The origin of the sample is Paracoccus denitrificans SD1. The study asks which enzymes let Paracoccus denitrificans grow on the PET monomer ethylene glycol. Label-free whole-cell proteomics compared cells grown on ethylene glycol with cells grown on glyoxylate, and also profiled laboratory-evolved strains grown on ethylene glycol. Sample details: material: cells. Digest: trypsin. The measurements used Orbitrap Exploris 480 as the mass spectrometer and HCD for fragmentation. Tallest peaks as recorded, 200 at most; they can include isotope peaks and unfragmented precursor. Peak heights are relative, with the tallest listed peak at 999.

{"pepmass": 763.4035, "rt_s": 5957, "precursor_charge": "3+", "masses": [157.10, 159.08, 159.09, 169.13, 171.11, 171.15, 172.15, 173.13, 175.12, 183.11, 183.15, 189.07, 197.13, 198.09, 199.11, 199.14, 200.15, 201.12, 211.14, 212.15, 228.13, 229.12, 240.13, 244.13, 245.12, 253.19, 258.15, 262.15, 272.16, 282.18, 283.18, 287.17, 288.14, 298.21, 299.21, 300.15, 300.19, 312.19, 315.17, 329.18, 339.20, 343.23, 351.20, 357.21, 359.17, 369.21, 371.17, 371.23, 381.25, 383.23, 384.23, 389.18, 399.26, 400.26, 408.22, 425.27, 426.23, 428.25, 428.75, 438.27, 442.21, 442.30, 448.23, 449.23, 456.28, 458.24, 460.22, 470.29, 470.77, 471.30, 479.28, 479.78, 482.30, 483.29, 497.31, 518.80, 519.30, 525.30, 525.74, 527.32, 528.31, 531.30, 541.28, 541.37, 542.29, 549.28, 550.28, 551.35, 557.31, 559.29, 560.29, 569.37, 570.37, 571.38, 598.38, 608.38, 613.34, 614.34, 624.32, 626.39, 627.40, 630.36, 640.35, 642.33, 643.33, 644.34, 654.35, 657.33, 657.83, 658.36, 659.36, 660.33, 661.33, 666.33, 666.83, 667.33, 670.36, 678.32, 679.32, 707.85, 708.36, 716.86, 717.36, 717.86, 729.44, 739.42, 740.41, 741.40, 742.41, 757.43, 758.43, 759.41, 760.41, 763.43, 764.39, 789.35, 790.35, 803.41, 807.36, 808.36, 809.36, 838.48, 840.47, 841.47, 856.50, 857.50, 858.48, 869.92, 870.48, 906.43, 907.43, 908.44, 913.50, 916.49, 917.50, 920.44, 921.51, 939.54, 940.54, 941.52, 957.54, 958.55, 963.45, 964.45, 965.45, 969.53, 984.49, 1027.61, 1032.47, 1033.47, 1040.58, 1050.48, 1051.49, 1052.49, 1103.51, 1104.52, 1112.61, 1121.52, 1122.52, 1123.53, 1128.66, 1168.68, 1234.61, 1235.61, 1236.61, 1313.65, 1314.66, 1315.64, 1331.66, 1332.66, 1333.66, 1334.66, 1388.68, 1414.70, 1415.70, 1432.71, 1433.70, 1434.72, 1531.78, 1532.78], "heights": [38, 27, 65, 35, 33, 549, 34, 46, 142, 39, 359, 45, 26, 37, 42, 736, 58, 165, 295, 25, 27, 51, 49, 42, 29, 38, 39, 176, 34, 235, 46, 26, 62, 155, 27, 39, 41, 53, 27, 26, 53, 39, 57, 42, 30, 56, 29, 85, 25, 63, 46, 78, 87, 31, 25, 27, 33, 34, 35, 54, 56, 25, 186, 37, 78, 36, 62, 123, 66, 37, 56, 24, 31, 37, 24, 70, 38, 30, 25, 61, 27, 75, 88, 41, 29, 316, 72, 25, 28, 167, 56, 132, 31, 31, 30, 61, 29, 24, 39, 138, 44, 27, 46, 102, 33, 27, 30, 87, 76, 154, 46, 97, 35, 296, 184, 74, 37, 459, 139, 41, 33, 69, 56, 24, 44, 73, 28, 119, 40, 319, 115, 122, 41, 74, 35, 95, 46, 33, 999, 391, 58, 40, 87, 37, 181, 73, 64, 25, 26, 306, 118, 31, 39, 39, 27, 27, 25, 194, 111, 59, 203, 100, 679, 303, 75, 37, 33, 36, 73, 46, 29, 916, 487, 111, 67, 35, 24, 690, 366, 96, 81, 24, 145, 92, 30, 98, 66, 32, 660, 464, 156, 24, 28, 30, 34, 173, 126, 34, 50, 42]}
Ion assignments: {"175.12": "y1", "262.15": "y2", "448.23": "y3", "549.28": "y4", "678.32": "y5", "807.36": "y6", "906.43": "y7", "963.45": "y8", "1050.48": "y9", "525.74": "y9++", "1121.52": "y10", "1234.61": "y11", "1331.66": "y12", "666.33": "y12++", "1432.71": "y13", "716.86": "y13++", "1531.78": "y14", "199.14": "b2", "298.21": "b3", "399.26": "b4", "456.28": "b5", "569.37": "b6", "757.43": "b8", "856.50": "b9", "957.54": "b10", "245.12": "y2-NH3", "789.35": "y6-H2O", "1032.47": "y9-H2O", "1103.51": "y10-H2O", "1313.65": "y12-H2O", "657.33": "y12-H2O++", "1414.70": "y13-H2O", "707.85": "y13-H2O++", "381.25": "b4-H2O", "438.27": "b5-H2O", "551.35": "b6-H2O", "608.38": "b7-H2O", "739.42": "b8-H2O", "838.48": "b9-H2O", "939.54": "b10-H2O", "171.15": "a2", "541.37": "a6", "729.44": "a8", "157.10": "int(GV)", "159.08": "int(TG)", "171.11": "int(GL)", "173.13": "int(VT-CO)", "183.11": "int(VT-H2O)", "183.15": "int(PL-CO)", "189.07": "int(GM)", "199.11": "int(TP)", "201.12": "int(VT)", "211.14": "int(PL)", "228.13": "int(GLG)", "229.12": "int(VE)", "240.13": "int(VTG-H2O)", "244.13": "int(SGV)", "258.15": "int(VTG)", "272.16": "int(TGL)", "282.18": "int(PLA)", "288.14": "int(TW)", "300.19": "int(VVT)", "312.19": "int(TPL)", "315.17": "int(ASGV)", "329.18": "int(TGLG)", "357.21": "int(VVTG)", "359.17": "int(GLGM)", "369.21": "int(PLAS)", "371.23": "int(VTGL)", "383.23": "int(TPLA)", "389.18": "int(GMVT)", "426.23": "int(PLASG)", "525.30": "int(PLASGV)", "159.09": "W immonium", "172.15": "a2 isotope", "200.15": "b2 isotope", "212.15": "int(PL) isotope", "283.18": "int(PLA) isotope", "299.21": "b3 isotope", "449.23": "y3 isotope", "550.28": "y4 isotope", "657.83": "y12-H2O++ isotope", "666.83": "y12++ isotope", "667.33": "y12++ 2nd isotope", "679.32": "y5 isotope", "708.36": "y13-H2O++ isotope", "717.36": "y13++ isotope", "717.86": "y13++ 2nd isotope", "758.43": "b8 isotope", "790.35": "y6-H2O isotope", "808.36": "y6 isotope", "809.36": "y6 2nd isotope", "857.50": "b9 isotope", "907.43": "y7 isotope", "908.44": "y7 2nd isotope", "940.54": "b10-H2O isotope", "958.55": "b10 isotope", "964.45": "y8 isotope", "965.45": "y8 2nd isotope", "1033.47": "y9-H2O isotope", "1051.49": "y9 isotope", "1052.49": "y9 2nd isotope", "1104.52": "y10-H2O isotope", "1122.52": "y10 isotope", "1123.53": "y10 2nd isotope", "1235.61": "y11 isotope", "1236.61": "y11 2nd isotope", "1314.66": "y12-H2O isotope", "1332.66": "y12 isotope", "1333.66": "y12 2nd isotope", "1334.66": "y12 3rd isotope", "1415.70": "y13-H2O isotope", "1433.70": "y13 isotope", "1532.78": "y14 isotope"}
Top hit: VVVTGLGMVTPLASGVEETWSR
Posterior probability: 0.99
Alternative assignments: nothing close
Modified residues: none
Formula: C101H166N26O32S
Intensity explained: 80%
Bond coverage: 19 of 21
Protein: 3-oxoacyl-[acyl-carrier-protein] synthase 2 (Pden_2904, A1B644)
Protein positions: 4-25